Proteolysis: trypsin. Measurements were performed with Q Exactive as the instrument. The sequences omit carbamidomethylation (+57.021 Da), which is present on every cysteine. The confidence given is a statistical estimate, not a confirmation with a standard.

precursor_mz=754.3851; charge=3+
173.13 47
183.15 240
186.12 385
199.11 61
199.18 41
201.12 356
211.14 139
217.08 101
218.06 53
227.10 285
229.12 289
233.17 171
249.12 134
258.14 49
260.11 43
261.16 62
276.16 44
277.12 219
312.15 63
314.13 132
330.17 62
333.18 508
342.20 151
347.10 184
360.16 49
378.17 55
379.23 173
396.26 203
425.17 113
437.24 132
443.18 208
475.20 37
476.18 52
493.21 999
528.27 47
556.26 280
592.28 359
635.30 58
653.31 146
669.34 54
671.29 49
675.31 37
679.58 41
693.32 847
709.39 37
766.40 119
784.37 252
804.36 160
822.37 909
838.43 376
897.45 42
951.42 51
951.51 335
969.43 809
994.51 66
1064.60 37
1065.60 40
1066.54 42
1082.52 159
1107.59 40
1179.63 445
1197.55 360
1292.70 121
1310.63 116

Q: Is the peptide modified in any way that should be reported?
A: None to report.

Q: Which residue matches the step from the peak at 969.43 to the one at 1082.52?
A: The distance between the peaks is 113.09, which fits the residue mass of leucine or isoleucine (L/I), 113.08.

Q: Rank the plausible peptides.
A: GKPLPESEIIDLFETVCGEK
P(correct): 0.99

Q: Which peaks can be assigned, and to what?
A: 276.16 -> y2 | 333.18 -> y3 | 493.21 -> y4 | 592.28 -> y5 | 693.32 -> y6 | 822.37 -> y7 | 969.43 -> y8 | 1082.52 -> y9 | 1197.55 -> y10 | 1310.63 -> y11 | 186.12 -> b2 | 396.26 -> b4 | 709.39 -> b7 | 838.43 -> b8 | 951.51 -> b9 | 1064.60 -> b10 | 1179.63 -> b11 | 1292.70 -> b12 | 258.14 -> y2-H2O | 475.20 -> y4-H2O | 476.18 -> y4-NH3 | 675.31 -> y6-H2O | 804.36 -> y7-H2O | 951.42 -> y8-H2O | 379.23 -> b4-NH3 | 173.13 -> int TV-CO | 183.15 -> int PL-CO | 199.11 -> int PE-CO | 201.12 -> int TV | 211.14 -> int PL | 217.08 -> int ES | 218.06 -> int CG | 227.10 -> int PE | 229.12 -> int ID | 233.17 -> int LF-CO | 249.12 -> int FE-CO | 260.11 -> int VC | 261.16 -> int LF | 277.12 -> int FE | 312.15 -> int SEI-H2O | 314.13 -> int PES | 330.17 -> int SEI | 342.20 -> int IID | 347.10 -> int CGE | 360.16 -> int FET-H2O | 378.17 -> int FET | 437.24 -> int PLPE | 443.18 -> int PESE | 556.26 -> int PESEI | 653.31 -> int PLPESE | 669.34 -> int PESEII | 1065.60 -> b10 iso1

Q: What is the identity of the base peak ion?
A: For m/z 493.21, the assignment is y4: the last 4 residues (CGEK), charge 1+.

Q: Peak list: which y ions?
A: y2, y3, y4, y5, y6, y7, y8, y9, y10 and y11.

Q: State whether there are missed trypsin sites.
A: The peptide contains none.